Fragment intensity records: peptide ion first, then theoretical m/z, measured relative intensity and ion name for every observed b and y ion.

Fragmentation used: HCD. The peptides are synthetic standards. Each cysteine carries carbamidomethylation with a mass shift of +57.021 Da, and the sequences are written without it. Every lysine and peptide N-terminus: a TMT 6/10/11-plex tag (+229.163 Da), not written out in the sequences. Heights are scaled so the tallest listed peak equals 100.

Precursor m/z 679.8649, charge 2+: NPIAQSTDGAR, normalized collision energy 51
175.119  95 "y1"
246.156  4 "y2"
303.178  100 "y3"
344.213  91 "b1"
418.204  6 "y4"
441.266  34 "b2"
519.252  3 "y5"
554.350  23 "b3"
606.284  3 "y6"
625.387  14 "b4"
734.343  2 "y7"
753.446  3 "b5"
805.380  4 "y8"
1015.517  4 "y10"

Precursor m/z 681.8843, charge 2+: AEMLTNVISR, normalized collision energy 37
175.119  78 "y1"
262.151  15 "y2"
301.207  35 "b1"
375.235  10 "y3"
430.250  49 "b2"
474.303  6 "y4"
561.290  50 "b3"
588.346  7 "y5"
674.374  45 "b4"
689.394  13 "y6"
775.422  30 "b5"
802.478  21 "y7"
889.465  100 "b6"
933.519  41 "y8"
988.534  42 "b7"
1062.561  38 "y9"
1101.618  9 "b8"

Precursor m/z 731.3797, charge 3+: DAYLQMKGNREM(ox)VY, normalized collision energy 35
182.081  20 "y1"
345.197  100 "b1"
416.234  50 "b2"
579.298  90 "b3"
654.873  70 "b7 2+"
683.384  20 "b8 2+"
692.382  60 "b4"
740.405  30 "b9 2+"
820.440  40 "b5"
882.977  10 "b11 2+"
951.481  10 "b6"

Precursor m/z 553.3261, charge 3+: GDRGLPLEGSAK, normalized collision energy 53
279.664  81 "b3 2+"
287.192  25 "b1"
308.174  39 "b4 2+"
364.716  12 "b5 2+"
376.276  73 "y1"
402.219  100 "b2"
413.243  22 "b6 2+"
447.313  36 "y2"
469.785  11 "b7 2+"
534.345  16 "y3"
558.320  14 "b3"
562.817  6 "b9 2+"
591.366  38 "y4"
615.341  11 "b4"
686.393  5 "y11 2+"
720.409  19 "y5"
728.425  3 "b5"
825.478  2 "b6"
833.493  3 "y6"
930.546  5 "y7"
1067.605  3 "b8"